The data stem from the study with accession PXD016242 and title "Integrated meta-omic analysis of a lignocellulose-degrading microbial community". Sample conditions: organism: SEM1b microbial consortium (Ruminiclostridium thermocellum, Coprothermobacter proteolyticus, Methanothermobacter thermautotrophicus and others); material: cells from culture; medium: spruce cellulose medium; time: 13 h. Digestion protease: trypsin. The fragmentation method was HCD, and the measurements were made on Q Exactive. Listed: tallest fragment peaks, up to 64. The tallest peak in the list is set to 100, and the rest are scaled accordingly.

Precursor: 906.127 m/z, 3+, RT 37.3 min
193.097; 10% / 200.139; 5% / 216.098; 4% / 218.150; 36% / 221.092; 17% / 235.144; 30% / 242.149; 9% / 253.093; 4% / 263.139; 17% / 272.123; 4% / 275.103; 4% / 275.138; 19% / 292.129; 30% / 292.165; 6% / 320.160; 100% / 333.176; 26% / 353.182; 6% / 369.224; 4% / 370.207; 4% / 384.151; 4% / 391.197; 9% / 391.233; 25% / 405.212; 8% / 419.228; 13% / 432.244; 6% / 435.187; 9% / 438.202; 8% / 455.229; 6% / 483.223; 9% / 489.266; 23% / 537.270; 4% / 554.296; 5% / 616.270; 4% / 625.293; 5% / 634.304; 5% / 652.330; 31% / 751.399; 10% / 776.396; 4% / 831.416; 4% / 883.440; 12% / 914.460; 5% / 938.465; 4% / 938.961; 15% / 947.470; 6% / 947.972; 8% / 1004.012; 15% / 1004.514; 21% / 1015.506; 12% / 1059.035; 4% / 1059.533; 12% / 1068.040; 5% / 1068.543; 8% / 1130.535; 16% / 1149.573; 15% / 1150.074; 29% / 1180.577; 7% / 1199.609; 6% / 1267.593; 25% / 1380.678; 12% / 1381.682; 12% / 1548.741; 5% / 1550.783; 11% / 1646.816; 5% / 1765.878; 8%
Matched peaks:
y2	218.150
y3	333.176
y4	432.244
y5	489.266
y6	652.330
y7	751.399
y8	914.460
y9	1015.506
y10	1130.535
y11	1267.593
y11 2+	634.304
y12	1380.678
y14	1550.783
y16	1765.878
y16 2+	883.440
y17 2+	947.470
y18 2+	1004.012
y19 2+	1068.040
y20 2+	1149.573
b3	320.160
b4	419.228
y2-H2O	200.139
y11-H2O 2+	625.293
y15-NH3 2+	831.416
y17-H2O 2+	938.465
y17-NH3 2+	938.961
y19-H2O 2+	1059.035
y19-NH3 2+	1059.533
a3	292.165
a4	391.233
GY-CO internal	193.097
QS internal	216.098
GY internal	221.092
YV-CO internal	235.144
QL internal	242.149
HD internal	253.093
YV internal	263.139
GVD internal	272.123
YQ internal	292.129
QLQ internal	370.207
VYQ internal	391.197
YQL internal	405.212
YGVD internal	435.187
GYVY internal	483.223
y17 2+ isotope	947.972
y18 2+ isotope	1004.514
y19 2+ isotope	1068.543
y20 2+ isotope	1150.074
y12 isotope	1381.682
Top candidate: VGYVYQLQSQGLLHDTYVYGVDAK - near certain, 99%
Modified residues: none | Formula: C125H186N30O38 | Calculated mass: 2715.3544 Da | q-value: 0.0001 | Source protein: Glycine reductase complex component B subunits alpha and beta (Selenoprotein PB alpha/beta) (COPRO5265_0221, B5Y743) | Residues whose order the peaks leave open: V1-Y3, S9-Q10, G11-L12, A23-K24